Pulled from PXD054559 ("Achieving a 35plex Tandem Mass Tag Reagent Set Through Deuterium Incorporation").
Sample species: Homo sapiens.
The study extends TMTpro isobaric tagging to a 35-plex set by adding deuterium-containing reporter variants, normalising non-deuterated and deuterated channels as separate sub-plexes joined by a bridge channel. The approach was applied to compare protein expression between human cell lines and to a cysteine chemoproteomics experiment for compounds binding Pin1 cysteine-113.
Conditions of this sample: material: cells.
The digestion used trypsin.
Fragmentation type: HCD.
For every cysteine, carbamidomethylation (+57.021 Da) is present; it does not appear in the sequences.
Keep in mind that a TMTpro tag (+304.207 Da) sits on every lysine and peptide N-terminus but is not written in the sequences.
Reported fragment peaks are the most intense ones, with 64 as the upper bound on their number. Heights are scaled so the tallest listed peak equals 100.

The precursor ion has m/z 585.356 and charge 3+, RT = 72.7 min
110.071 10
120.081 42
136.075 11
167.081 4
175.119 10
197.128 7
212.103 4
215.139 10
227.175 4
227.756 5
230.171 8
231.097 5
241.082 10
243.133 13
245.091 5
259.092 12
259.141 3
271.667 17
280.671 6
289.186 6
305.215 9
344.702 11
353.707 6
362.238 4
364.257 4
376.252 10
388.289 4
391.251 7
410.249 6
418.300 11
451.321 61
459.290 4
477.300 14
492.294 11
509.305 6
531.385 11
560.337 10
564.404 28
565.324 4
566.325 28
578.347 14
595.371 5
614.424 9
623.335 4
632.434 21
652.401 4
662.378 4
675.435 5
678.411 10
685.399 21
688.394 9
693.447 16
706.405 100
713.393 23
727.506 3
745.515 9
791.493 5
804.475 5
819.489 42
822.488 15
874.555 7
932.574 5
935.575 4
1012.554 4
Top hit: ATTQILEELK - 99%
Monoisotopic mass: 1753.0482 Da
Share of listed intensity explained: 54%
Cleavages seen: 9 of 9
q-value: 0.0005
From protein: Centromere protein F (CENPF, P49454)
Protein positions: 2762-2771
Taxon: Homo sapiens
Precursor neutral mass: 1753.046 Da
Peak labels:
215.139: internal LE-CO
227.175: internal IL
231.097: internal EE-CO
241.082: internal EE-H2O
243.133: internal LE
259.092: internal EE
305.215: whole tag
376.252: b1
451.321: y1
459.290: b2-H2O
477.300: b2
560.337: b3-H2O
564.404: y2
578.347: b3
675.435: y3-H2O
678.411: a4
688.394: b4-H2O
693.447: y3
706.405: b4
791.493: a5
804.475: y4-H2O
819.489: b5
822.488: y4
932.574: b6
935.575: y5